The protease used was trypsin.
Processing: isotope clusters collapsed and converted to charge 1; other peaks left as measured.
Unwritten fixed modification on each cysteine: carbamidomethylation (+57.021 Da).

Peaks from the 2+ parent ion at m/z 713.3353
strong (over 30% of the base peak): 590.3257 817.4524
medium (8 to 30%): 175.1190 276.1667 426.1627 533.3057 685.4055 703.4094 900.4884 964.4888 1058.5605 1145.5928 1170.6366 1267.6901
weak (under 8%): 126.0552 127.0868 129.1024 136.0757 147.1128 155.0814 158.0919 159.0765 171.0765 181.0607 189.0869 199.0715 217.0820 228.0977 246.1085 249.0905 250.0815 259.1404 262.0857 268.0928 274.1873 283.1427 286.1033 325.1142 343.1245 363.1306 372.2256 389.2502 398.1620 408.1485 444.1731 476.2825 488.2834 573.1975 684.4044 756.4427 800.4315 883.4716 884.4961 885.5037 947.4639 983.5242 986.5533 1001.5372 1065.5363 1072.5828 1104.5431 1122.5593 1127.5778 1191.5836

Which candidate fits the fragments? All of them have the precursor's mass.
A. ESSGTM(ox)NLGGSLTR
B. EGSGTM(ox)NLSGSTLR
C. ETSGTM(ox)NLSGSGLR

ESSGTM(ox)NLGGSLTR (A).

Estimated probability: 99%
Peak annotations:
| m/z | ion |
|---|---|
| 590.3257 | y6 |
| 817.4524 | y8 |
| 703.4094 | y7 |
| 175.1190 | y1 |
| 533.3057 | y5 |
| 900.4884 | y9-CH4SO |
| 685.4055 | y7-H2O |
| 276.1667 | y2 |
| 964.4888 | y9 |
| 1058.5605 | y11-CH4SO |
| 1145.5928 | y12-CH4SO |
| 199.0715 | b2-H2O |
| 262.0857 | internal-M(ox)N |
| 800.4315 | y8-NH3 |
| 228.0977 | internal-SGT-H2O |
| 476.2825 | y4 |
| 444.1731 | b5-H2O |
| 389.2502 | y3 |
| 1001.5372 | y10-CH4SO |
| 189.0869 | a2 |
| 259.1404 | y2-NH3 |
| 1122.5593 | y11 |
| 1104.5431 | y11-H2O |
| 286.1033 | b3-H2O |
| 246.1085 | internal-SGT |
| 947.4639 | y9-NH3 |
| 363.1306 | internal-TM(ox)N |
| 158.0919 | y1-NH3 |
| 249.0905 | internal-TM(ox) |
| 217.0820 | b2 |
| 1191.5836 | y12-H2O |
| 159.0765 | internal-GT |
| 343.1245 | b4-H2O |
| 372.2256 | y3-NH3 |
| 1065.5363 | y10 |